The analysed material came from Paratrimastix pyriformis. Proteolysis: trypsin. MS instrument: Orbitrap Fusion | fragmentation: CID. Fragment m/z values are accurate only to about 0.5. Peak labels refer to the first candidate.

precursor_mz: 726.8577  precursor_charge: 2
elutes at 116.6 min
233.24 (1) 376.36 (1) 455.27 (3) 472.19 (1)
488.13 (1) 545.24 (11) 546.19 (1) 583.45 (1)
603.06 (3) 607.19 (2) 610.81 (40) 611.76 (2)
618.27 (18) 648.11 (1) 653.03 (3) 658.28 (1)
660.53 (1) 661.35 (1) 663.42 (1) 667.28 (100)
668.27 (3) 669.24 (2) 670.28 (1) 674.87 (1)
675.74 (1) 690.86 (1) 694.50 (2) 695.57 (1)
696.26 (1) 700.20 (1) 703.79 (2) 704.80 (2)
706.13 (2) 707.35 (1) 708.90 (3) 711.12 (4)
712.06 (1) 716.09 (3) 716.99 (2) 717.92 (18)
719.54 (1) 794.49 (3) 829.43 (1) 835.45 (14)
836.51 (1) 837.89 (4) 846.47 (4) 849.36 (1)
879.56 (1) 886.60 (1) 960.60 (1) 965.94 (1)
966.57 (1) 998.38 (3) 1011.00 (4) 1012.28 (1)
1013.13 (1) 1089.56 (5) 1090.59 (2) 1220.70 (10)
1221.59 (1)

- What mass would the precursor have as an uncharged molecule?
  It is 1451.701 Da, since (m/z − 1.00728) × 2 gives that value.

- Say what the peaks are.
  y8 (835.45) | y9 (998.38) | b3 (455.27) | b4 (618.27) | b6 (846.47) | b9 (1089.56) | b10 (1220.70) | p-H2O 2+ (717.92) | y8 isotope (836.51) | b9 isotope (1090.59) | b10 isotope (1221.59)

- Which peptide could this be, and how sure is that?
  (tmt)-GPAYPMGGEMIT
Conf.: near certain, 99%
Could also be: none in contention

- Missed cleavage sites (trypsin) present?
  Zero missed sites.

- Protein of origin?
  Nitroreductase family protein (PAPYR_8698, A0ABQ8UDK8), residues 289 to 300.

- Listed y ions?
  y8 and y9.

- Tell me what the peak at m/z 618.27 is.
  mz=618.27; ion=b4; description=the first 4 residues (GPAY), charge 1+